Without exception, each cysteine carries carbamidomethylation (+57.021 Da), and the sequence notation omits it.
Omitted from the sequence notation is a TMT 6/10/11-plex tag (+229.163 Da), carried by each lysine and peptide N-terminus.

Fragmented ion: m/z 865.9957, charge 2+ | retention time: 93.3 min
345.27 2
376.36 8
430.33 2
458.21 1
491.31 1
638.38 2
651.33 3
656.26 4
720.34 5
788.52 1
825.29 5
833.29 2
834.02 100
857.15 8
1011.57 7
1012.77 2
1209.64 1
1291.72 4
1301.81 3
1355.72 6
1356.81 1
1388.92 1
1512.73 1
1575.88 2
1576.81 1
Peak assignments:
mz,ion
376.36,y1
1301.81,y10
651.33,y10^2
430.33,b2
1355.72,b11
1209.64,b9-18
857.15,p-18^2
1356.81,b11 13C
Peptide: LSPPAFQQEAGK, 0.90
Mods: only the fixed ones | Molecular formula: C73[13C]8H129N17[15N]2O22 | Theoretical neutral mass: 1729.9769 Da | Error: -0.0 ppm | Explained intensity: 18% | Cleavages seen: 2 of 11 | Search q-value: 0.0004 | Protein match: Vegetative incompatibility protein HET-E-1 (PAPYR_5770, A0ABQ8UKT9) | Order not shown by the fragments: L1-S2, P3-G11

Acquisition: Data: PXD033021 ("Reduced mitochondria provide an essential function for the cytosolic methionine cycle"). The sample analysed here came from Paratrimastix pyriformis. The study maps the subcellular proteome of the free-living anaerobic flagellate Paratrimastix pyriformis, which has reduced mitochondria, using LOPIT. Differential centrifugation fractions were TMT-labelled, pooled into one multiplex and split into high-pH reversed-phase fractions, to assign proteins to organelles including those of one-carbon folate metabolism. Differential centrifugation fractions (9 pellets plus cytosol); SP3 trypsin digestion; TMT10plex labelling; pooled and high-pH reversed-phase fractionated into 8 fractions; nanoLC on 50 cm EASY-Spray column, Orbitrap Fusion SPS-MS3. Digested with trypsin. These are CID spectra acquired on Orbitrap Fusion. Expect fragment mass errors of up to 0.5 m/z.